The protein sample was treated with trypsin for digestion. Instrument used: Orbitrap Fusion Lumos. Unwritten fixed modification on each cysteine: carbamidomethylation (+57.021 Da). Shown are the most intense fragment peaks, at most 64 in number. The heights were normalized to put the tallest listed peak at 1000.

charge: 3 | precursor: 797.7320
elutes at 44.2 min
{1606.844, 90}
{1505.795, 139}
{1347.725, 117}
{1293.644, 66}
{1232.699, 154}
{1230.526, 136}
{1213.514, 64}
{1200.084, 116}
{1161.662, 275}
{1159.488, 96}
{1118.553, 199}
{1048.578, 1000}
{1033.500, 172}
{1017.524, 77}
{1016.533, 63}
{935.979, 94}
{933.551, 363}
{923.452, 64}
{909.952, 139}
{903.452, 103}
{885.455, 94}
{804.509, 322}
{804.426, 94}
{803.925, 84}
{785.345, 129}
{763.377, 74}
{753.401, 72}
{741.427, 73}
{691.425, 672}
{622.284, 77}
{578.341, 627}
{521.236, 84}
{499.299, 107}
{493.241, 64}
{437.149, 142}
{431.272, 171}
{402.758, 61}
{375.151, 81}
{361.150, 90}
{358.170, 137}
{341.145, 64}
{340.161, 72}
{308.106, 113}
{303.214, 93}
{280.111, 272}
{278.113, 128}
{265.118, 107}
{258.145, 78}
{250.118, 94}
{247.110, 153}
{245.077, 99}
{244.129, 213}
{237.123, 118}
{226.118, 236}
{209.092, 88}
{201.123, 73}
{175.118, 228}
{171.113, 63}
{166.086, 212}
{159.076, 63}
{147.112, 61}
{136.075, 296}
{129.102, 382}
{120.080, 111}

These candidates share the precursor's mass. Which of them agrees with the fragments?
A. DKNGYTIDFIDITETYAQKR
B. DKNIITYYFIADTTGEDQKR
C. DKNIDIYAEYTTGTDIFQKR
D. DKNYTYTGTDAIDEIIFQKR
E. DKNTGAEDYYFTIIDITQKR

D, that is, DKNYTYTGTDAIDEIIFQKR. Totals of matched b and y ions: 7 for A, 7 for B, 9 for C, 25 for D and 6 for E.

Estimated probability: 99%
Peak assignments:
ion	m/z
y1 +R	175.118
y2 +K	303.214
y3 +Q	431.272
y4 +F	578.341
y5 +I	691.425
y6 +I	804.509
y6^2	402.758
y7 +E	933.551
y8 +D	1048.578
y9 +I	1161.662
y10 +A	1232.699
y11 +D	1347.725
y13 +GT	1505.795
y13^2	753.401
y14 +T	1606.844
y14^2	803.925
y15^2 +Y	885.455
y16^2 +T	935.979
b2 +DK	244.129
b3 +N	358.170
b4 +Y	521.236
b5 +T	622.284
b6 +Y	785.345
b10	1159.488
b11 +A	1230.526
b2-H2O	226.118
b3-H2O	340.161
b3-NH3	341.145
a4	493.241
int. TG	159.076
int. YT-CO	237.123
int. DE	245.077
int. NY-CO	250.118
int. YT	265.118
int. NY	278.113
int. TGTD	375.151
F immonium	120.080
Y immonium	136.075
y14^2 iso1	804.426